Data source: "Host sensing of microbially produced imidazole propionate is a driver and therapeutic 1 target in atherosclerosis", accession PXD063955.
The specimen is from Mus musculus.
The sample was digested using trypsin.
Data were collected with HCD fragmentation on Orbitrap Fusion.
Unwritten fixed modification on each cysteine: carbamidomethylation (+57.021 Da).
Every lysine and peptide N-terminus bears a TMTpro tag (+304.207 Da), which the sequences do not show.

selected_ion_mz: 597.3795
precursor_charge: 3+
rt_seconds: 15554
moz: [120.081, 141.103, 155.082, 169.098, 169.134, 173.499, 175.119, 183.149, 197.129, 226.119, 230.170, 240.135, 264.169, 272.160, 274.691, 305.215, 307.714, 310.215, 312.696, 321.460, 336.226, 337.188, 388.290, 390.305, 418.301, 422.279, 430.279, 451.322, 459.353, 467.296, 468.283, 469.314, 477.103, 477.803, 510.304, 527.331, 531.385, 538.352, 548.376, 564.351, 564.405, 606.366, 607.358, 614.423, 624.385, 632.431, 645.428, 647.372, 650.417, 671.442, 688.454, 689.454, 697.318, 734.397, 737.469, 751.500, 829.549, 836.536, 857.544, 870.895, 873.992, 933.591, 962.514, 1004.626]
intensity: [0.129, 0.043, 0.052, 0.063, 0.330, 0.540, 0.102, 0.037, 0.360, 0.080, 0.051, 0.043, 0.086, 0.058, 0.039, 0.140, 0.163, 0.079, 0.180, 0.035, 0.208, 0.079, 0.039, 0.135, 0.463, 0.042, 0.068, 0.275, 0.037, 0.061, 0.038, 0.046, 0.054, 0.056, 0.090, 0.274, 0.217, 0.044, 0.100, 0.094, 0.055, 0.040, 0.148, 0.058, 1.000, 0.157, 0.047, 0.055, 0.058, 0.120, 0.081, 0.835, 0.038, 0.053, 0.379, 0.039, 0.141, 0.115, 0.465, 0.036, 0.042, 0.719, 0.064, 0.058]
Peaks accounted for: {"624.385": "y6", "689.454": "b4", "933.591": "y9", "857.544": "b6", "418.301": "b1", "737.469": "y7", "197.129": "int(PV)", "169.134": "int(PV-CO)", "527.331": "y5", "531.385": "b2", "312.696": "y6++", "632.431": "b3", "607.358": "y6-NH3", "829.549": "a6", "305.215": "cleaved tag", "390.305": "a1", "671.442": "b4-H2O", "836.536": "y8", "175.119": "y1", "510.304": "y5-NH3", "264.169": "y5++", "226.119": "int(GPA)", "337.188": "int(PPAA)", "310.215": "int(PVL)", "430.279": "y4", "169.098": "int(PA)", "467.296": "y9++", "272.160": "int(ITG)", "1004.626": "y10", "614.423": "b3-H2O", "155.082": "int(GP)", "141.103": "int(PA-CO)", "240.135": "int(PAA)"}
Interpretation: IITGPAPVLPPAALR
ID confidence: secure, 99%
Formula: C78[13C]7H145N19[15N]2O20 | Precursor error: +0.9 ppm | Explained intensity: 73% | Source protein: KH domain-containing RNA-binding protein QKI (Qki, Q9QYS9) | Measured neutral mass: 1789.117 Da | Order taken from the database: A12-L14